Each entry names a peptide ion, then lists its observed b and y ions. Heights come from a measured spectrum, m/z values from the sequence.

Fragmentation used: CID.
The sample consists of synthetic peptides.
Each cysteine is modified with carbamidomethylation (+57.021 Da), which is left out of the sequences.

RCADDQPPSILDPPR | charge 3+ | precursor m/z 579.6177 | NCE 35
175.119 ... 8 "y1"
185.116 ... 19 "y3 2+"
194.592 ... 1 "b3 2+"
242.629 ... 6 "y4 2+"
252.105 ... 8 "b4 2+"
272.172 ... 14 "y2"
299.171 ... 9 "y5 2+"
309.619 ... 14 "b5 2+"
317.139 ... 11 "b2"
355.713 ... 29 "y6 2+"
369.224 ... 360 "y3"
373.648 ... 56 "b6 2+"
388.176 ... 21 "b3"
399.229 ... 8 "y7 2+"
422.174 ... 89 "b7 2+"
470.701 ... 26 "b8 2+"
484.251 ... 209 "y4"
496.282 ... 1000 "y9 2+"
503.203 ... 23 "b4"
514.217 ... 89 "b9 2+"
560.311 ... 159 "y10 2+"
570.759 ... 309 "b10 2+"
597.336 ... 174 "y5"
617.825 ... 11 "y11 2+"
618.230 ... 97 "b5"
627.301 ... 323 "b11 2+"
675.338 ... 2 "y12 2+"
684.814 ... 306 "b12 2+"
710.420 ... 44 "y6"
733.341 ... 19 "b13 2+"
746.289 ... 688 "b6"
781.867 ... 11 "b14 2+"
790.872 ... 2 "y14 2+"
797.452 ... 33 "y7"
843.341 ... 10 "b7"
894.504 ... 179 "y8"
940.394 ... 1 "b8"
991.557 ... 49 "y9"
1027.426 ... 34 "b9"
1140.510 ... 9 "b10"
1368.621 ... 4 "b12"

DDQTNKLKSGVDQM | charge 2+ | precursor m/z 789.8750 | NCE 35
231.061 ... 19 "b2"
278.117 ... 133 "y2"
359.120 ... 149 "b3"
393.144 ... 110 "y3"
408.198 ... 5 "b7 2+"
439.226 ... 15 "y8 2+"
460.167 ... 156 "b4"
472.246 ... 22 "b8 2+"
492.212 ... 23 "y4"
503.273 ... 17 "y9 2+"
515.762 ... 19 "b9 2+"
544.273 ... 23 "b10 2+"
549.234 ... 76 "y5"
560.295 ... 29 "y10 2+"
574.210 ... 117 "b5"
593.807 ... 85 "b11 2+"
610.819 ... 96 "y11 2+"
636.266 ... 377 "y6"
651.320 ... 529 "b12 2+"
674.848 ... 430 "y12 2+"
702.305 ... 147 "b6"
715.350 ... 274 "b13 2+"
732.362 ... 1000 "y13 2+"
764.361 ... 731 "y7"
815.389 ... 702 "b7"
877.445 ... 619 "y8"
943.484 ... 586 "b8"
1005.540 ... 248 "y9"
1030.516 ... 105 "b9"
1087.538 ... 66 "b10"
1119.583 ... 235 "y10"
1186.606 ... 482 "b11"
1220.630 ... 172 "y11"
1301.633 ... 696 "b12"
1348.689 ... 2 "y12"
1429.692 ... 5 "b13"
1463.716 ... 1 "y13"

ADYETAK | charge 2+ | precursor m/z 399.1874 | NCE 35
147.113 ... 42 "y1"
187.071 ... 369 "b2"
218.150 ... 38 "y2"
306.155 ... 67 "y5 2+"
319.198 ... 245 "y3"
350.135 ... 61 "b3"
448.240 ... 144 "y4"
479.177 ... 37 "b4"
580.225 ... 19 "b5"
611.304 ... 1000 "y5"
651.262 ... 67 "b6"
726.330 ... 72 "y6"

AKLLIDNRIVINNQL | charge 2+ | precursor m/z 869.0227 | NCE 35
260.160 ... 18 "y2"
313.223 ... 20 "b3"
374.203 ... 71 "y3"
426.307 ... 61 "b4"
485.296 ... 3 "y8 2+"
488.246 ... 146 "y4"
519.327 ... 5 "b9 2+"
539.392 ... 88 "b5"
542.317 ... 8 "y9 2+"
599.831 ... 13 "y10 2+"
601.330 ... 225 "y5"
625.403 ... 49 "b11 2+"
654.419 ... 305 "b6"
656.373 ... 13 "y11 2+"
682.425 ... 101 "b12 2+"
700.399 ... 95 "y6"
739.446 ... 192 "b13 2+"
768.461 ... 44 "b7"
769.457 ... 26 "y13 2+"
803.475 ... 917 "b14 2+"
813.483 ... 88 "y7"
833.504 ... 71 "y14 2+"
924.562 ... 114 "b8"
969.584 ... 37 "y8"
1037.647 ... 312 "b9"
1083.627 ... 452 "y9"
1136.715 ... 1000 "b10"
1198.654 ... 230 "y10"
1249.799 ... 857 "b11"
1311.738 ... 151 "y11"
1363.842 ... 221 "b12"
1424.822 ... 71 "y12"
1477.885 ... 73 "b13"
1537.906 ... 48 "y13"